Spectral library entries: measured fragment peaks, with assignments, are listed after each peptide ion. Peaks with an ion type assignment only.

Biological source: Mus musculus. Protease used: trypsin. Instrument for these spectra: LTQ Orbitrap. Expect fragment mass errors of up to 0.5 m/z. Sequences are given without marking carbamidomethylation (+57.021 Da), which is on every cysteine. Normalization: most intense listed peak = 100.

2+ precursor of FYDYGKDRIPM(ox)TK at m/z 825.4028
426.2 10 b3
492.3 26 y4
613.2 100 y10(2+)
761.7 90 y6
762.5 25 y6 iso1
871.4 8 b7-18
889.4 29 b7
890.4 9 b7 iso1
1045.4 11 b8
1061.6 9 y9
1158.4 60 b9
How sure: confident